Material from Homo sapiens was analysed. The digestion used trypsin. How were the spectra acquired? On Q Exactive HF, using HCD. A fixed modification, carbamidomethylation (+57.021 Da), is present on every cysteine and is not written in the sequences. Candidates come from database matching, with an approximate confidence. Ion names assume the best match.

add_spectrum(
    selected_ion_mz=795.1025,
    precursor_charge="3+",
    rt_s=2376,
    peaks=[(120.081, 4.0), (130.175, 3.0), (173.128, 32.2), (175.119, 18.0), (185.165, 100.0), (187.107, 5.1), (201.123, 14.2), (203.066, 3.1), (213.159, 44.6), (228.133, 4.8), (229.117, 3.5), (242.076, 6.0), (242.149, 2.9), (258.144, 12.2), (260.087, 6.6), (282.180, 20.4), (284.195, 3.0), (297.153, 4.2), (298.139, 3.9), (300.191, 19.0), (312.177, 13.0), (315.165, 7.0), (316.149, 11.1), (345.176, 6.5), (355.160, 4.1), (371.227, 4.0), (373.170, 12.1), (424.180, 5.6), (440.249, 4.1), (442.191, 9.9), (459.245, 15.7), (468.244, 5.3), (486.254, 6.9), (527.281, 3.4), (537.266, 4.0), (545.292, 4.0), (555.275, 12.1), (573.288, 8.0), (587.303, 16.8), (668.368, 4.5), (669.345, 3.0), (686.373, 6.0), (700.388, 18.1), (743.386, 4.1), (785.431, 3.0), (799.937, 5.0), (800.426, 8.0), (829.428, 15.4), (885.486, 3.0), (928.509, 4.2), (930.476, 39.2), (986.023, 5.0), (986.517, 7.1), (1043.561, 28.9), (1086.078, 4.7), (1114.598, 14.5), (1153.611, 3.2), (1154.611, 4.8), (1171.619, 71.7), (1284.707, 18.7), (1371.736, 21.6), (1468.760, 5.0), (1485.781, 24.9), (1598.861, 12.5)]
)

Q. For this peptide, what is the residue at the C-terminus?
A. The residue is arginine (R).

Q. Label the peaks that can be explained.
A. 185.165 (a2) | 1171.619 (y10) | 213.159 (b2) | 930.476 (y7) | 173.128 (int SL-CO) | 1043.561 (y8) | 1485.781 (y13) | 1371.736 (y12) | 282.180 (b3-H2O) | 300.191 (b3) | 1284.707 (y11) | 700.388 (y5) | 175.119 (y1) | 587.303 (y4) | 459.245 (y3) | 829.428 (y6) | 1114.598 (y9) | 201.123 (int SL) | 312.177 (y2) | 1598.861 (y14) | 258.144 (int SGL) | 373.170 (int LDSG) | 316.149 (int SLD) | 986.517 (y18^2 M+1) | 315.165 (int LNS) | 260.087 (int DSG) | 686.373 (y12^2) | 242.076 (int DSG-H2O) | 187.107 (int VS) | 1468.760 (y13-NH3) | 799.937 (y14^2) | 986.023 (y18^2) | 228.133 (int LN) | 1086.078 (y20^2) | 297.153 (int LNS-H2O) | 928.509 (y17^2) | 743.386 (y13^2) | 120.081 (immonium F) | 371.227 (int SGLL) | 298.139 (int SLD-H2O) | 229.117 (int LD) | 1153.611 (y10-H2O) | 203.066 (int DS) | 284.195 (int GLL) | 785.431 (b8) | 242.149 (int LQ)

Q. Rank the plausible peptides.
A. LVSLDSGLLNSLGALTELQFHR
Est. probability: 99%
Also possible: none

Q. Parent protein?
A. Platelet glycoprotein V (GP5, P40197), residues 206 to 227.

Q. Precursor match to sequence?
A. From the calculated m/z, 795.1042, an error of -2.1 ppm follows.

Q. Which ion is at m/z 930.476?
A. m/z 930.476 corresponds to y7, i.e. the last 7 residues (TELQFHR), charge 1+.